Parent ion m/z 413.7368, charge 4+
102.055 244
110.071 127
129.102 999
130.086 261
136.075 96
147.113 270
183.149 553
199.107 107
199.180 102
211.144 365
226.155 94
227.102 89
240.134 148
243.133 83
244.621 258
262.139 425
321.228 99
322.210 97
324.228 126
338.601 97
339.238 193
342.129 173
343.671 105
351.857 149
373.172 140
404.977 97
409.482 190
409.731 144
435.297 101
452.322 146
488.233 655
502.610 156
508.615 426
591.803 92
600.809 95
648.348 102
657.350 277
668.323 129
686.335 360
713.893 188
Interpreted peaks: 102.055 is imm E, 129.102 is y1-H2O, 130.086 is y1-NH3, 147.113 is y1, 183.149 is internal PL-CO, 199.107 is internal PT, 211.144 is internal PL, 226.155 is b2, 227.102 is internal PE, 243.133 is internal LE, 244.621 is y4++, 262.139 is y2, 321.228 is b3-H2O, 322.210 is b3-NH3, 324.228 is internal PLL, 339.238 is b3, 342.129 is internal PED, 343.671 is y6++, 373.172 is y3-H2O, 409.482 is precursor-NH3++++, 409.731 is precursor-NH3++++ 13C, 435.297 is b4-NH3, 452.322 is b4, 488.233 is y4, 502.610 is b13+++, 508.615 is y13+++, 591.803 is y10-H2O++, 600.809 is y10++, 648.348 is y11-H2O++, 657.350 is y11++, 668.323 is y6-H2O, 686.335 is y6, 713.893 is y12++
Call: KPLLEEKKPTPEDK
Confidence in the match: secure
Elemental formula: C74H126N18O24; Theoretical neutral mass: 1650.9192 Da; Explained intensity: 90%; Cleavages seen: 8 of 13; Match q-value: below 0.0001; Protein: Protein piccolo (PCLO, Q9Y6V0); Position in protein: 1233-1246; Order taken from the database: E5-K8, P9-T10, P11-E12

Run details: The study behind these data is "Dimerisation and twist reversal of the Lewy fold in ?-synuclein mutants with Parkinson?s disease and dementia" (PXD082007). The specimen is from Homo sapiens. Cleaved with trypsin. Fragmentation type: HCD.